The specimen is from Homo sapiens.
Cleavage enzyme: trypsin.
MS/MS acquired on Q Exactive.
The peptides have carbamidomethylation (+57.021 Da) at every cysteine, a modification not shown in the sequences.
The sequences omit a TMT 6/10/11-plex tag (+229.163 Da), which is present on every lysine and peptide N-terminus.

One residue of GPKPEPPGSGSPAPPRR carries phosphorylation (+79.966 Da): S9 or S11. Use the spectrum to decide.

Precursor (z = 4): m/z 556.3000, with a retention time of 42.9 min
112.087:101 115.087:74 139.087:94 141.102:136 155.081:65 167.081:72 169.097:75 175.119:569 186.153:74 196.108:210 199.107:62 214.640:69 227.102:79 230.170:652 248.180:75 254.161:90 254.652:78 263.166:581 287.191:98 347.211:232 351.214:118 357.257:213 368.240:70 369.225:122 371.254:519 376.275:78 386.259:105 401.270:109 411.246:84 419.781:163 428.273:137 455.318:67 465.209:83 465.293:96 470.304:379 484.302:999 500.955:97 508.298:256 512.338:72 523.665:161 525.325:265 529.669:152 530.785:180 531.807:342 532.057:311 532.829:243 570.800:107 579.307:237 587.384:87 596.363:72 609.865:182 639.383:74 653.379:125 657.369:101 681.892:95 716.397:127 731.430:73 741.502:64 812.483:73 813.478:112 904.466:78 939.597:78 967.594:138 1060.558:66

ion(s): b9++ at 653.379 and b10++ at 681.892 | fits: S11 | does not fit: S9. The modified residue is S11: GPKPEPPGSGS[+79.9663]PAPPRR.

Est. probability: 95%
Fragment matches:
mz,ion
484.302,b5++
230.170,whole tag
263.166,y4++
175.119,y1+
371.254,b3++
531.807,parent-H3PO4++++
532.057,parent-H3PO4++++ M+1
525.325,y4+
508.298,y4-NH3+
532.829,b6++
579.307,y12-H3PO4++
347.211,y6++
609.865,b8++
530.785,y11-H3PO4++
419.781,b4++
967.594,b5+
428.273,y3+
141.102,int. PA-CO
716.397,b11-H3PO4++
653.379,b9++
351.214,int. PPR
112.087,immonium R-NH3
287.191,b1+
681.892,b10++
254.161,int. PR
411.246,y3-NH3+
227.102,int. PE
939.597,a5+
254.652,y4-NH3++
169.097,int. PA
596.363,y5+
214.640,y3++
455.318,int. PK
1060.558,y11-H3PO4+
155.081,int. PG
741.502,b3+
199.107,int. PE-CO